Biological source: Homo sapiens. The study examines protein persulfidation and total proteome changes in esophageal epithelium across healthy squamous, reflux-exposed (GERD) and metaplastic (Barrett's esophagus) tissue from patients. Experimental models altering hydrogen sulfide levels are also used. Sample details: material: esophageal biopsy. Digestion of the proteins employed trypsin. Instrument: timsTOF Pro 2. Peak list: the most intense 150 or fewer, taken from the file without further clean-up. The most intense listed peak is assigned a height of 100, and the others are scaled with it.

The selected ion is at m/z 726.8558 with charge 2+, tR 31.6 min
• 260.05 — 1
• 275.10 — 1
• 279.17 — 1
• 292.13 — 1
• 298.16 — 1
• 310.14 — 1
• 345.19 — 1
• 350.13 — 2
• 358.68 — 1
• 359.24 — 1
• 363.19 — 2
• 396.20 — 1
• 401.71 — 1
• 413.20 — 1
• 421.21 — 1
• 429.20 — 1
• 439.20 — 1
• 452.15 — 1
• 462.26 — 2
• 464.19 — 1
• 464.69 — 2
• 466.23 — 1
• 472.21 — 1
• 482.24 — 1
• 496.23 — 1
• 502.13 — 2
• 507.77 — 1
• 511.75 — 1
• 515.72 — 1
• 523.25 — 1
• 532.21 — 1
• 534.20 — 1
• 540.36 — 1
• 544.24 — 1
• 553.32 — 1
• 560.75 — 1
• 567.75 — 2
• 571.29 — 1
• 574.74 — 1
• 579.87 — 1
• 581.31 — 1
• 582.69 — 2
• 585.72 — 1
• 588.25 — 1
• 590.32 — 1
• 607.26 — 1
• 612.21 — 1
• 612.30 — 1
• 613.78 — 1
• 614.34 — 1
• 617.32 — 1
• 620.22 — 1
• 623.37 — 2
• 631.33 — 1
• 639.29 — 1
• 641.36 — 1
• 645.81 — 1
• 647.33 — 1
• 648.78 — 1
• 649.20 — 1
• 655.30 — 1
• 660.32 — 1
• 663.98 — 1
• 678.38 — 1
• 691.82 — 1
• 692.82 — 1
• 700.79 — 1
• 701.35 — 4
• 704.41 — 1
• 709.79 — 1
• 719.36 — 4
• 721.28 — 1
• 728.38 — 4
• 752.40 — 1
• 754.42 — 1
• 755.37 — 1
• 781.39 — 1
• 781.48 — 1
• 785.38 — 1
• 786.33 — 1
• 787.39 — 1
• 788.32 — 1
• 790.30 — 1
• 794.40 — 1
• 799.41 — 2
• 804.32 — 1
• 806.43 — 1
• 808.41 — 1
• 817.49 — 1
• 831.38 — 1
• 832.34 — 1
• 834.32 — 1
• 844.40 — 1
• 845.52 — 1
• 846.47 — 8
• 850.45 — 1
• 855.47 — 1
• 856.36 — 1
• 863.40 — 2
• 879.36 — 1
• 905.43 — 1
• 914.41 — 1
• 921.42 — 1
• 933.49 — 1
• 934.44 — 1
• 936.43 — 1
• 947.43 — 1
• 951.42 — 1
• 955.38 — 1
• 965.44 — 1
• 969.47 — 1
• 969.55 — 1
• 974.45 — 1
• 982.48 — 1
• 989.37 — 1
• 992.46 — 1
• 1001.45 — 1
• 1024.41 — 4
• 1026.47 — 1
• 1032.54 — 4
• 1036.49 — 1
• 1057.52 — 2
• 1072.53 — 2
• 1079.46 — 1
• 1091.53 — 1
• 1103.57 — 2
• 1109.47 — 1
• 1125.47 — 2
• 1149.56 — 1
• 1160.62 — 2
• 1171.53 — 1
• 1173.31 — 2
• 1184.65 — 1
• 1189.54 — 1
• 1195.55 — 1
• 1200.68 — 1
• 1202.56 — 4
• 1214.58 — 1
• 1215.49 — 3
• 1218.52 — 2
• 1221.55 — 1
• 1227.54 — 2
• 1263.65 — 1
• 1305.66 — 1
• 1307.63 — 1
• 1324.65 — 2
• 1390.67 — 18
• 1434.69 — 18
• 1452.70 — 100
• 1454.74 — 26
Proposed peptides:
#1 EYGAWKQQVESK: strong, 90%
Chemical formula: C65H97N17O21 | Monoisotopic mass: 1451.7045 Da | Mass error: -5.1 ppm | Bond coverage: 7 of 11 | From protein: Galectin-10 (CLC, Q05315) | Protein positions: 68-79 | Species: Homo sapiens | Precursor neutral mass: 1451.697 Da | Order not shown by the fragments: E1-Y2, K6-Q7, E10-K12
Annotation:
| m/z | ion |
|---|---|
| 275.10 | b2-H2O |
| 350.13 | b3 |
| 363.19 | y3 |
| 462.26 | y4 |
| 496.23 | b8++ |
| 507.77 | y8-H2O++ |
| 590.32 | y5 |
| 607.26 | b5 |
| 701.35 | y6-NH3 |
| 846.47 | y7 |
| 863.40 | b7 |
| 974.45 | b8-NH3 |
| 1032.54 | y8 |
| 1072.53 | b9-H2O |
| 1103.57 | y9 |
| 1160.62 | y10 |
| 1202.56 | b10-NH3 |
| 1305.66 | y11-H2O |
| 1452.70 | p |